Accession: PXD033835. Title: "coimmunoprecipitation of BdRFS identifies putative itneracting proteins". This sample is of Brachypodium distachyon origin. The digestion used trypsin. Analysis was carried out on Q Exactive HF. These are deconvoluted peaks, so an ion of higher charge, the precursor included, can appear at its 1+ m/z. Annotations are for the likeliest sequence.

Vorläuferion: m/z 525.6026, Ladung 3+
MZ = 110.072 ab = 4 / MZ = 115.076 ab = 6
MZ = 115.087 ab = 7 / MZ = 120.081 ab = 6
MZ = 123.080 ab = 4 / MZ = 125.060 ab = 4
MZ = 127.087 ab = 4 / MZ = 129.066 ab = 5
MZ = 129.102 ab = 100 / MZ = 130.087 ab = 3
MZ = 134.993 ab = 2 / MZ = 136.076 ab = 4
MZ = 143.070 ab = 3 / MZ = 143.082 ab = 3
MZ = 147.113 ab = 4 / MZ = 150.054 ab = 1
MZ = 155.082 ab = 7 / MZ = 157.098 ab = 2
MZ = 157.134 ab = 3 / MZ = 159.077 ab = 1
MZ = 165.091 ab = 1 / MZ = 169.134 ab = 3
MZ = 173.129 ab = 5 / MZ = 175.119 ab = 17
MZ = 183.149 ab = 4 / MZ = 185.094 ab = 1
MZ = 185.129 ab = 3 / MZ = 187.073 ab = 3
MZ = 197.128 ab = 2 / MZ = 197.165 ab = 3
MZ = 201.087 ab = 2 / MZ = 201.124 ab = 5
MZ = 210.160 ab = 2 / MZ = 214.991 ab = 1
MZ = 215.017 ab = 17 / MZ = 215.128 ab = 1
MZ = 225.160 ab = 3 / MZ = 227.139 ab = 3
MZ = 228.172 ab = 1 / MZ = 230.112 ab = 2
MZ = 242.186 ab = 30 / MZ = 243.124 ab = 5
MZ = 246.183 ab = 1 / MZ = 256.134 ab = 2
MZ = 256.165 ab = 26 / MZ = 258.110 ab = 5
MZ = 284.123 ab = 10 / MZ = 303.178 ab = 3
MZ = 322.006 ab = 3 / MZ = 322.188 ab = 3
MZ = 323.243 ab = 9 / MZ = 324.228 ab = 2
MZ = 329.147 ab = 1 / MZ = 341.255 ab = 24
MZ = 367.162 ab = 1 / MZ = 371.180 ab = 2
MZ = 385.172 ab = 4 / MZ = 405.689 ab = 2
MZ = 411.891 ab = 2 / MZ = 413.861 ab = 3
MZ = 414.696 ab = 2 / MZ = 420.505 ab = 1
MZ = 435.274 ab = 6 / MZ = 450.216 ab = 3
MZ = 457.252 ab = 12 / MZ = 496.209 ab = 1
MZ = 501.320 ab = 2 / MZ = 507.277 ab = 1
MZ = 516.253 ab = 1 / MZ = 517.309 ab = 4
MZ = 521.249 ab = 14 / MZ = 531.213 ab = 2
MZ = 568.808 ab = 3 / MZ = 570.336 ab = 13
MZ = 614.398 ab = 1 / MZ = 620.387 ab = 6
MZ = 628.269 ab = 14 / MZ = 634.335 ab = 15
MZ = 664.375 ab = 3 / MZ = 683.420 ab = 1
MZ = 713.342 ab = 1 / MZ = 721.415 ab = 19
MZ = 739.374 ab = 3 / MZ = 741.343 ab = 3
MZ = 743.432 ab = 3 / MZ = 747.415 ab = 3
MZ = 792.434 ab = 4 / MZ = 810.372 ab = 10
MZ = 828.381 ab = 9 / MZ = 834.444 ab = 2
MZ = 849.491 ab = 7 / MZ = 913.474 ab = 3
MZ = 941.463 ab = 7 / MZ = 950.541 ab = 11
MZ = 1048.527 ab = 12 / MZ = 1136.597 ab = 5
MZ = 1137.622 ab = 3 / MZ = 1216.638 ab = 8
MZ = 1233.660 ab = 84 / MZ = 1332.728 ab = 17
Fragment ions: 175.119 is y1 +R | 303.178 is y2 +Q | 450.216 is y3 +M(ox) | 521.249 is y4 +A | 634.335 is y5 +L | 747.415 is y6 +I | 834.444 is y7 +S | 739.374 is y13(2+) | 185.094 is b2 +PS | 628.269 is b6 | 741.343 is b7 +I | 371.180 is b7(2+) | 828.381 is b8 +S | 414.696 is b8(2+) | 941.463 is b9 +I | 457.252 is y4-CH4SO | 570.336 is y5-CH4SO | 683.420 is y6-CH4SO | 496.209 is b5-NH3 | 810.372 is b8-H2O | 405.689 is b8-H2O(2+) | 157.098 is a2 | 913.474 is a9
Call: PSGRDDISILAM(ox)QR
Est. probability: 99%
Not ruled out: -
Formula: C64H111N21O23S; Calculated mass: 1573.7882 Da; Mass error: -1.4 ppm; Explained intensity: 20%; Bonds covered: 10 of 13; From protein: Amine oxidase domain-containing protein (BRADI_3g20677v3, A0A0Q3I6A4); Residues: 146-159; Measured neutral mass: 1573.786 Da; Peptide ends: one end was not made by the enzyme; Residues whose order the peaks leave open: G3-D6